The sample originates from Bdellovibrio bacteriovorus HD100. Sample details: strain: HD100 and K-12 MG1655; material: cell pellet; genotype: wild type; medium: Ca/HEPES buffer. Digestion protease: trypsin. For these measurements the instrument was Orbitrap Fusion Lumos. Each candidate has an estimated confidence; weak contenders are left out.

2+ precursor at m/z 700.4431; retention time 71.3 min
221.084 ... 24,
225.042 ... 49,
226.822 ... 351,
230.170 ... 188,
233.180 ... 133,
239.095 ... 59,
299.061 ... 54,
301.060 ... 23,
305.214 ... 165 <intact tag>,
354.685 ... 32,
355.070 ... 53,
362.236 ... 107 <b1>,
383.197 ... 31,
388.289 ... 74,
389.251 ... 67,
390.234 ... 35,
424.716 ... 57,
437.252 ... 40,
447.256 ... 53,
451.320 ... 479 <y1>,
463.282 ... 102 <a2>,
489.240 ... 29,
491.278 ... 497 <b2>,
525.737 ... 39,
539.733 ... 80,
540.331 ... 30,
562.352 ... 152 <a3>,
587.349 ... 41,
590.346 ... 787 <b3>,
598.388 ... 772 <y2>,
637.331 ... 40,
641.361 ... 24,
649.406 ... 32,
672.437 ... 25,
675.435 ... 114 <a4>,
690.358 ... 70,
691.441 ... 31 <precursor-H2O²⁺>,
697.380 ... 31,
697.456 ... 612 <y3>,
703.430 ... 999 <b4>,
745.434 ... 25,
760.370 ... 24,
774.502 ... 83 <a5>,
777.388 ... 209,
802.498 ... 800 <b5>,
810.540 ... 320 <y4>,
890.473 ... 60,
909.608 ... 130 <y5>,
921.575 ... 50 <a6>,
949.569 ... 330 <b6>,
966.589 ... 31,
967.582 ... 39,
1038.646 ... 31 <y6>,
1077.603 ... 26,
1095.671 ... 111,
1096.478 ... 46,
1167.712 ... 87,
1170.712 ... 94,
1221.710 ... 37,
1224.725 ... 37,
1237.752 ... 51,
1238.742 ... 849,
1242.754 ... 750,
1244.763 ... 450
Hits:
- [TMTpro]-GEVIVFK[TMTpro], probability 99%
Molecular formula: C54[13C]14H112N10[15N]4O16
Calculated mass: 1398.8732 Da
Error: -1.1 ppm
Explained intensity: 58%
Bonds covered: 6 of 6
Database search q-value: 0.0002
Protein's organism: Bdellovibrio bacteriovorus
Residues whose order the peaks leave open: none